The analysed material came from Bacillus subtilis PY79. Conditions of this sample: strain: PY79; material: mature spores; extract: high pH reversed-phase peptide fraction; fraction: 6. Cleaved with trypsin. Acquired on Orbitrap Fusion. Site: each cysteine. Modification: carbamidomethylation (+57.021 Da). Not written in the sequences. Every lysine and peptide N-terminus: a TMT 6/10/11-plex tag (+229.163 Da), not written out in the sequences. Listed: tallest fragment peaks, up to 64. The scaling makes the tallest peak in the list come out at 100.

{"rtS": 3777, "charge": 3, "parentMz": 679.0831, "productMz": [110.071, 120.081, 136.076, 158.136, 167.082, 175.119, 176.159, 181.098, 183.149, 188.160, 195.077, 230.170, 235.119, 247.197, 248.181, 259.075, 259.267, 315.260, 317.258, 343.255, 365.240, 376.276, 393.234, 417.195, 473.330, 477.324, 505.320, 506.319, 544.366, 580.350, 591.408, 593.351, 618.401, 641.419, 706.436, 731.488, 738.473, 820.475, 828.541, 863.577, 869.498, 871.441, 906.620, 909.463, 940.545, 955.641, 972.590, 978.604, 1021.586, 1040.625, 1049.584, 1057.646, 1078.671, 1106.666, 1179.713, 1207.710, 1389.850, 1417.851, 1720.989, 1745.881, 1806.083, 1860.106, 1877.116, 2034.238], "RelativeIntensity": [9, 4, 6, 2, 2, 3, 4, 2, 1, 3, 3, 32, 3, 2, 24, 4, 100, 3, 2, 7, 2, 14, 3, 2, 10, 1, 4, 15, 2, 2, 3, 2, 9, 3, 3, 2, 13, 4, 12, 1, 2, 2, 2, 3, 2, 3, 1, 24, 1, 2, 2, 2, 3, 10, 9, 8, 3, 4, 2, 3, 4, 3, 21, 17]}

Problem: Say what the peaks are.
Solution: 376.276 (y1 +K), 505.320 (y2 +E), 618.401 (y3 +L), 731.488 (y4 +L), 828.541 (y5 +P), 1057.646 (y7 +QT), 393.234 (b1 +Y), 506.319 (b2 +L), 863.577 (b3 +K), 978.604 (b4 +D), 1106.666 (b5 +Q), 1207.710 (b6 +T), 1417.851 (b8 +PL), 1040.625 (y7-NH3), 365.240 (a1), 1078.671 (a5), 1179.713 (a6), 1389.850 (a8), 136.076 (Imm-Y), 230.170 (cleaved tag)

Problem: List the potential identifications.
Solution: YLKDQTPLLEK, probability 99%

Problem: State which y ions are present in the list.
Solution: y1, y2, y3, y4, y5 and y7.

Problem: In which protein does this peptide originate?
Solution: Probable inactive metalloprotease YmfF (ymfF, O31764), residues 101 to 111.

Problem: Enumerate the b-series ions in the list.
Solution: b1, b2, b3, b4, b5, b6 and b8.

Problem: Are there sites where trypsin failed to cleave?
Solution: Number missed: 1, directly after K3.